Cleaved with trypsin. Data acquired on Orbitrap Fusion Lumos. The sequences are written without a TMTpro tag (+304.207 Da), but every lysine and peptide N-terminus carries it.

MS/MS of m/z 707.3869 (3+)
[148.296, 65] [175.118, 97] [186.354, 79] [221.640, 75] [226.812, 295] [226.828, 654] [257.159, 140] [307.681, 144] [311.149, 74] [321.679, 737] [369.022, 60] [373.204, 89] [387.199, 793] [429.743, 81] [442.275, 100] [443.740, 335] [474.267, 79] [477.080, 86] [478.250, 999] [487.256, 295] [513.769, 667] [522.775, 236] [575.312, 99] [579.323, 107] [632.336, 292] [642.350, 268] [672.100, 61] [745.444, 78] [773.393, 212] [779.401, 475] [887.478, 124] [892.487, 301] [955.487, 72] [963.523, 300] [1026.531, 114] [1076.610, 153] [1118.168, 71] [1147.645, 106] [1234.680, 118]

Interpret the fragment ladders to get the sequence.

In neutral form, the 3+ precursor at m/z 707.3869 has a mass of 2119.139 Da.

Beginning at water plus a proton (19.018), read the y ions from the C-terminus:
y1 175.118: +156.100 = R
y? 474.267: +299.149 = a mass that would fit L/I + W
y? 575.312: +101.045 = T
y? 632.336: +57.024 = G
y? 779.401: +147.065 = F
y? 892.487: +113.086 = L/I
y? 963.523: +71.036 = A
y? 1076.610: +113.087 = L/I
y? 1147.645: +71.035 = A
y? 1234.680: +87.035 = S
Last y ion to MH+: 885.47 = an unread stretch

b-ion series, N-terminus onward, starting at 1.007 (a proton):
b1 442.275: +441.268 = H with the terminal +304.21
b3 642.350: +200.075 = a mass that would fit A + E, or C + P
b4 773.393: +131.043 = M

b 773.393 plus y 1234.680 differs from the neutral mass plus two protons by 113.08 = L/I

From these steps alone: H[gap 200.075]MLSALALFGT[gap 299.149]R. Any L could be I.

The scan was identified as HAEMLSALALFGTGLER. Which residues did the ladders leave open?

- AE: calculated 200.080, observed 200.075
- GLE: calculated 299.148, observed 299.149
Its calculated mass is 2119.142 Da, and the precursor gives 2119.139.

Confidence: confident, 99%
Identified fragments:
ion	m/z
y1	175.118
b1++	221.640
b2++	257.159
b3++	321.679
b4++	387.199
b1	442.275
b5++	443.740
y4	474.267
b6-H2O++	478.250
b6++	487.256
b7-H2O++	513.769
b7++	522.775
y5	575.312
b8++	579.323
y6	632.336
b3	642.350
b4	773.393
y7	779.401
y8	892.487
b6-H2O	955.487
y9	963.523
b7-H2O	1026.531
y10	1076.610
y11	1147.645
y12	1234.680